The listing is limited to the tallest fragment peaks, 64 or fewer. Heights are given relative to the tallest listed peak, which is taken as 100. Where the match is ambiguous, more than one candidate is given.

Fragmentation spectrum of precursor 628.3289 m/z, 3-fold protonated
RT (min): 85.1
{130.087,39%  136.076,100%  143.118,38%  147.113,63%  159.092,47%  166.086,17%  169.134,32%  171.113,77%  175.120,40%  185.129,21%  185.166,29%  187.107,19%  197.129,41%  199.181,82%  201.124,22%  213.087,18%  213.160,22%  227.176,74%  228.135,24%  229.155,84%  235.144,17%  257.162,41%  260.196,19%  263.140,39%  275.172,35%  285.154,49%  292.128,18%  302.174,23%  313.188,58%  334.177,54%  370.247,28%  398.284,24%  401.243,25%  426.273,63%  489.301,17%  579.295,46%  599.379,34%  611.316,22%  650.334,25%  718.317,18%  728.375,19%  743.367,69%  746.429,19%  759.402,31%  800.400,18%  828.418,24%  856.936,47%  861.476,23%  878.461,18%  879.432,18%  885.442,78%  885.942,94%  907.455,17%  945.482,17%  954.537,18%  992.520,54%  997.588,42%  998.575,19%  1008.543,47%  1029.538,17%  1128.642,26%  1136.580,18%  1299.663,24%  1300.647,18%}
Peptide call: LGGGLGEYQFDKETLGAK, 0.99
Modifications: none; Monoisotopic mass: 1881.9472 Da; Error: +9.4 ppm; Intensity explained: 42%; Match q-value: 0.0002; Protein match: Ferritin (NEMVEDRAFT_v1g208427, A7S8I5); Residues the ladder does not order: G6-E7, Y8-Q9, D11-E13, T14-L15, G16-A17
Peak labels: y1-NH3 at 130.087, imm(Y) at 136.076, a2 at 143.118, y1 at 147.113, b2 at 171.113, y2-NH3 at 201.124, b3 at 228.135, y3-H2O at 257.162, y3 at 275.172, b4 at 285.154, y4-H2O at 370.247, y5 at 489.301, y11²⁺ at 650.334, y13²⁺ at 743.367, y15²⁺ at 828.418, y16²⁺ at 856.936, y8 at 861.476, y17²⁺ at 885.442, y17²⁺ M+1 at 885.942, y9 at 1008.543, y11 at 1299.663

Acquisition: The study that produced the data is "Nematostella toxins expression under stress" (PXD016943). Taxon: Nematostella vectensis. Conditions of this sample: material: whole polyps (3 females pooled); strain: North Carolina population; treatment: control (20 °C, normal conditions). The proteins were cleaved with trypsin. Fragmentation by HCD; spectra measured on Q Exactive.